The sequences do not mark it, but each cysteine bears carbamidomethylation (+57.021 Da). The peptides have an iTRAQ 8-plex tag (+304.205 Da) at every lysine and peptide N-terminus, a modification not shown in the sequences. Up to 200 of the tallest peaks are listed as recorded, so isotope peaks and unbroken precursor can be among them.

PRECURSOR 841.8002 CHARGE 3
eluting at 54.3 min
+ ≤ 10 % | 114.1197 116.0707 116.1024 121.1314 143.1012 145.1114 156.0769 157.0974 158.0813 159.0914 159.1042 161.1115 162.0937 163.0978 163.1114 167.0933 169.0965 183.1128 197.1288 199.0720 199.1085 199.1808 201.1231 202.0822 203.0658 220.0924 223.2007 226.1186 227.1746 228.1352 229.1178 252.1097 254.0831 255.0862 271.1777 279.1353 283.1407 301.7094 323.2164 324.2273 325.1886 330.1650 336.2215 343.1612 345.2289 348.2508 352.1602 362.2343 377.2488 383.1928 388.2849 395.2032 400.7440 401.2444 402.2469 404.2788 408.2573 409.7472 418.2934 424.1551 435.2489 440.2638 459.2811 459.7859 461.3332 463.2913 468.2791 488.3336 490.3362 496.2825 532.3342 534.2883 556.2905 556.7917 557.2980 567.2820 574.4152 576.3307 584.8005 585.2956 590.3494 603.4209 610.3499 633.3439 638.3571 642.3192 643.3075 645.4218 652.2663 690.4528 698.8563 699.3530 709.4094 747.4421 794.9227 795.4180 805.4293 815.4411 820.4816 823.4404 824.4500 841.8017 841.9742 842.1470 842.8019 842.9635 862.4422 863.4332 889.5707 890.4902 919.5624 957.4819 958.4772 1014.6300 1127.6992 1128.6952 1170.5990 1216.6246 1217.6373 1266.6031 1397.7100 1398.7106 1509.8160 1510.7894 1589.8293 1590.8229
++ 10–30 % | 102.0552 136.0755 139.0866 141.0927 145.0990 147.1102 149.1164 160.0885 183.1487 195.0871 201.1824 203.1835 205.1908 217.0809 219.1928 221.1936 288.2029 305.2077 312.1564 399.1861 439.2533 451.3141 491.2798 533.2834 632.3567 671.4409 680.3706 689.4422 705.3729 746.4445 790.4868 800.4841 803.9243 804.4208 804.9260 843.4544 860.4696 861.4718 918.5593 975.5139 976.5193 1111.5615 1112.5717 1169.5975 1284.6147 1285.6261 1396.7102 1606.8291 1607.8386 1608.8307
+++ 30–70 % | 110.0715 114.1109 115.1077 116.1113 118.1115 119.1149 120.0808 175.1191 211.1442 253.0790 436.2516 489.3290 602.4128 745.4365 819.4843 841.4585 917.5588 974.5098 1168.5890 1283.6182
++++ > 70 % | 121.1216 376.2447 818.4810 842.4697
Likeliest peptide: AILSEVPLIDGHNDLVMNIR (secure)
Modifications: only the fixed ones
Chemical formula: C104[13C]7H187N30[15N]O33S
Explained intensity: 65%
Cleavages seen: 19 of 19
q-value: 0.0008
Species: Penaeus vannamei
Peak assignments: 102.0552 is imm. E | 110.0715 is imm. H | 114.1109 is reporter | 114.1197 is reporter | 115.1077 is reporter | 116.1024 is reporter | 116.1113 is reporter | 118.1115 is reporter | 119.1149 is reporter | 121.1216 is reporter | 167.0933 is internal GH-CO | 175.1191 is y1 | 183.1128 is internal LS-H2O | 183.1487 is internal PL-CO | 195.0871 is internal GH | 197.1288 is internal VP | 199.0720 is internal SE-H2O | 199.1808 is internal IL-CO | 201.1231 is internal LS | 211.1442 is internal PL | 217.0809 is internal SE | 227.1746 is internal IL | 228.1352 is internal NI | 229.1178 is internal EV | 252.1097 is internal HN | 271.1777 is y2-NH3 | 288.2029 is y2 | 312.1564 is internal LSE-H2O | 324.2273 is internal PLI | 330.1650 is internal LSE | 343.1612 is internal NDL | 348.2508 is a1 | 376.2447 is b1 | 377.2488 is b1 M+1 | 402.2469 is y3 | 424.1551 is internal DGHN | 439.2533 is internal EVPL | 461.3332 is a2 | 489.3290 is b2 | 490.3362 is b2 M+1 | 533.2834 is y4 | 534.2883 is y4 M+1 | 556.2905 is y9++ | 556.7917 is y9++ M+1 | 557.2980 is y9++ M+2 | 574.4152 is a3 | 584.8005 is y10++ | 602.4128 is b3 | 603.4209 is b3 M+1 | 632.3567 is y5 | 642.3192 is y11++ | 671.4409 is b4-H2O | 689.4422 is b4 | 698.8563 is y12++ | 699.3530 is y12++ M+1 | 745.4365 is y6 | 746.4445 is y6 M+1 | 747.4421 is y6 M+2 | 794.9227 is y14-H2O++ | 795.4180 is y14-NH3++ | 800.4841 is b5-H2O | 803.9243 is y14++ | 804.4208 is y14++ M+1 | 804.9260 is y14++ M+2 | 805.4293 is y14++ M+3 | 818.4810 is b5 | 819.4843 is b5 M+1 | 820.4816 is b5 M+2 | 841.8017 is prec+++ | 843.4544 is y7-NH3 | 860.4696 is y7 | 861.4718 is y7 M+1 | 889.5707 is a6 | 917.5588 is b6 | 918.5593 is b6 M+1 | 919.5624 is b6 M+2 | 957.4819 is y8-NH3 | 958.4772 is y8-NH3 M+1 | 974.5098 is y8 | 975.5139 is y8 M+1 | 976.5193 is y8 M+2 | 1014.6300 is b7 | 1111.5615 is y9 | 1112.5717 is y9 M+1 | 1127.6992 is b8 | 1128.6952 is b8 M+1 | 1168.5890 is y10 | 1169.5975 is y10 M+1 | 1170.5990 is y10 M+2 | 1266.6031 is y11-NH3 | 1283.6182 is y11 | 1284.6147 is y11 M+1 | 1285.6261 is y11 M+2 | 1396.7102 is y12 | 1397.7100 is y12 M+1 | 1398.7106 is y12 M+2 | 1589.8293 is y14-NH3 | 1590.8229 is y14-NH3 M+1 | 1606.8291 is y14 | 1607.8386 is y14 M+1 | 1608.8307 is y14 M+2

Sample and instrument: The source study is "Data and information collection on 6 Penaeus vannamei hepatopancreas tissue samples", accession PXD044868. The sample was sourced from Penaeus vannamei. Recorded for this sample: material: hepatopancreas; treatment: white spot syndrome virus infection; time: 12 h post infection. The protease used was trypsin. The mass spectrometer used for acquisition was Q Exactive HF.